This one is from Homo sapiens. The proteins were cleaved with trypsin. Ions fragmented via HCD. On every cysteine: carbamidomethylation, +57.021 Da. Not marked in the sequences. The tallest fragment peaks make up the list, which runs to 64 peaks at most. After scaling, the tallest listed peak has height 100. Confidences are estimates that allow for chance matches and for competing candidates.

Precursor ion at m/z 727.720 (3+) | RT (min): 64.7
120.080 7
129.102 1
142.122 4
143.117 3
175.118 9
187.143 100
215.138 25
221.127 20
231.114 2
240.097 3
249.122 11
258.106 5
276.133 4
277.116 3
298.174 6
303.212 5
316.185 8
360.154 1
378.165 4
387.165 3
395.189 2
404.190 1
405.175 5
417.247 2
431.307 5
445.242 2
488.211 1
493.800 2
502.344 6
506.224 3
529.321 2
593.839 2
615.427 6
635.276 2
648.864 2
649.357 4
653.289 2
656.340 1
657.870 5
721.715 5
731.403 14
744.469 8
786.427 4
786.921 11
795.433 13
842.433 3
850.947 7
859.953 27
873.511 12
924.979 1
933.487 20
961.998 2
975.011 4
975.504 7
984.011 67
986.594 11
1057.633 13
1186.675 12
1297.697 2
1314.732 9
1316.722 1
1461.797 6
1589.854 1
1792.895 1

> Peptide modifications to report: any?
Modifications to report: none.

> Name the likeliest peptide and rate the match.
TITFEQFQEALEELAKKR, 99%

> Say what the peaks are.
175.118 y1
303.212 y2
431.307 y3
502.344 y4
615.427 y5
744.469 y6
873.511 y7
986.594 y8
493.800 y8++
1057.633 y9
529.321 y9++
1186.675 y10
593.839 y10++
1314.732 y11
657.870 y11++
1461.797 y12
731.403 y12++
1589.854 y13
795.433 y13++
859.953 y14++
933.487 y15++
984.011 y16++
656.340 y16+++
215.138 b2
316.185 b3
1297.697 y11-NH3
648.864 y11-H2O++
649.357 y11-NH3++
786.427 y13-H2O++
786.921 y13-NH3++
850.947 y14-H2O++
924.979 y15-NH3++
975.011 y16-H2O++
975.504 y16-NH3++
298.174 b3-H2O
445.242 b4-H2O
187.143 a2
721.715 parent-H2O+++
221.127 internal TF-CO
231.114 internal TF-H2O
240.097 internal EQ-H2O
249.122 internal TF
258.106 internal EQ
276.133 internal QF
277.116 internal FE
360.154 internal TFE-H2O
378.165 internal TFE
387.165 internal FEQ-H2O
404.190 internal QFQ
405.175 internal FEQ
506.224 internal TFEQ
120.080 Imm-F